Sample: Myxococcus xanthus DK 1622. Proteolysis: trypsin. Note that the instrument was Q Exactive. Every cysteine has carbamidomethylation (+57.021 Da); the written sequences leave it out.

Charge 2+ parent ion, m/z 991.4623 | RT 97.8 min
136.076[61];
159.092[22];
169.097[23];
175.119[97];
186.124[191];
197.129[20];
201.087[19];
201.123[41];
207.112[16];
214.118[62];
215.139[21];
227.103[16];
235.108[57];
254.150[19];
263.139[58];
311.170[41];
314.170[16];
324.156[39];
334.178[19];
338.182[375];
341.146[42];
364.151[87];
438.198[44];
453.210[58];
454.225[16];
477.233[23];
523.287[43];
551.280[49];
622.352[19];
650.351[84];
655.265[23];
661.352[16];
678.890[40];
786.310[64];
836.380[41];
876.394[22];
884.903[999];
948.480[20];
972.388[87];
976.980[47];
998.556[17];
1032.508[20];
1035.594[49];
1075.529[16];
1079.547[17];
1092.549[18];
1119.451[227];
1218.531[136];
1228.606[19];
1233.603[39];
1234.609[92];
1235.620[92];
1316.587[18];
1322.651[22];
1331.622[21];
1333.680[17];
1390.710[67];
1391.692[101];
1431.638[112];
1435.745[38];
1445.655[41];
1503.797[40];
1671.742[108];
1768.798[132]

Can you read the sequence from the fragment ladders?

In neutral form, the 2+ precursor at m/z 991.4623 has a mass of 1980.910 Da.

y series from the C-terminal end, starting value H2O + H+ (19.018):
y1 175.119: +156.101 = R
y2 338.182: +163.063 = Y
y3 453.210: +115.028 = D
y5 655.265: +202.055 = a gap that may be D + S (this step gives no order)
y6 786.310: +131.045 = M
y7 972.388: +186.078 = W
y8 1119.451: +147.063 = F
y9 1218.531: +99.080 = V
y10 1331.622: +113.091 = L/I
y11 1445.655: +114.033 = N
y13 1671.742: +226.087 = a gap that may be E + P (this step gives no order)
y14 1768.798: +97.056 = P
Between the last y ion and the whole peptide (MH+): 213.12 = a gap that may be G + R, or N + V (this step gives no order)

b-ion series, N-terminus onward, starting at 1.007 (a proton):
b2 214.118: +213.111 = a gap that may be G + R, or N + V (this step gives no order)
b3 311.170: +97.052 = P

Result: <213.111>P<226.087>NLVFWM<202.055>DYR, incomplete where a mass is shown. L stands for leucine or isoleucine, which have the same mass.

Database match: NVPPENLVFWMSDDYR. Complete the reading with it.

The gap of 213.111 is NV, calculated 213.111.
The gap of 226.087 is PE, calculated 226.095.
The gap of 202.055 is SD, calculated 202.059.
Total: 1980.904 Da calculated, 1980.910 Da from the precursor.

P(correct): 99%
Assignments:
imm. Y 136.076
imm. W 159.092
y1 175.119
a2 186.124
internal-VP 197.129
b2 214.118
internal-PE 227.103
b3 311.170
internal-PPE 324.156
y2 338.182
internal-PEN 341.146
internal-PPEN 438.198
y3 453.210
internal-PPENL 551.280
internal-PPENLV 650.351
y5 655.265
y6 786.310
y13^2+ 836.380
y14-17^2+ 876.394
y14^2+ 884.903
y7 972.388
y8 1119.451
y9 1218.531
y10 1331.622
y11 1445.655
y13 1671.742
y14 1768.798
Likely interfering peptide: YAEILGVGVEELEFGTPR (2+), giving b2 235.108, b3 364.151, b4 477.233, y8 948.480, y11 1233.603